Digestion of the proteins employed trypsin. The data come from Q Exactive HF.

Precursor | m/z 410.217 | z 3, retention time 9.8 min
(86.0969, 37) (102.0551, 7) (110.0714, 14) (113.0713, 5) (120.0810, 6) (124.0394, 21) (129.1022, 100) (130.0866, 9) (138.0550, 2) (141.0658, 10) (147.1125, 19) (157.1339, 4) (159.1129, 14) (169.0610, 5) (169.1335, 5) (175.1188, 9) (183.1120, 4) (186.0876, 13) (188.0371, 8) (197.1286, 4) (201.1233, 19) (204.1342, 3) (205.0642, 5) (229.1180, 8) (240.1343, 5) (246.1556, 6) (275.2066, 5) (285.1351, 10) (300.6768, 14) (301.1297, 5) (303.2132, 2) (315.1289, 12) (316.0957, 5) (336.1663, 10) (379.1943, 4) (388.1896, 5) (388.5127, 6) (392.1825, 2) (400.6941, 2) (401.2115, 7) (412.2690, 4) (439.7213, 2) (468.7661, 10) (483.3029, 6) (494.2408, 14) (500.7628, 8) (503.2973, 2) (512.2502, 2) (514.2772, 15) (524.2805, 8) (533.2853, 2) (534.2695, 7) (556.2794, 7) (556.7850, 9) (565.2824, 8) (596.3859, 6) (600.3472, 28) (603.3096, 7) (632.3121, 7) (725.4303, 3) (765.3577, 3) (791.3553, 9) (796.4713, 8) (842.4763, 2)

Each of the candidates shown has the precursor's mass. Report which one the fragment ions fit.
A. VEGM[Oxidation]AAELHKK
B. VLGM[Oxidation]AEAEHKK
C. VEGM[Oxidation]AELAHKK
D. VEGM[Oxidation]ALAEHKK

C, peptide VEGM[Oxidation]AELAHKK. Matched b and y ions per candidate: 8 for A, 4 for B, 10 for C and 8 for D.

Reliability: almost certain, 99%
Ions assigned:
* 129.1022 = y1-H2O
* 86.0969 = immonium L/I
* 147.1125 = y1
* 201.1233 = a2
* 110.0714 = immonium H
* 468.7661 = y9-CH4SO²⁺
* 130.0866 = y1-NH3
* 556.7850 = y10-H2O²⁺ isotope
* 229.1180 = b2
* 796.4713 = y7
* 565.2824 = y10²⁺
* 500.7628 = y9²⁺
* 102.0551 = immonium E
* 556.2794 = y10-H2O²⁺
* 596.3859 = y5
* 483.3029 = y4
* 275.2066 = y2
* 412.2690 = y3
* 725.4303 = y6
* 533.2853 = y10-CH4SO²⁺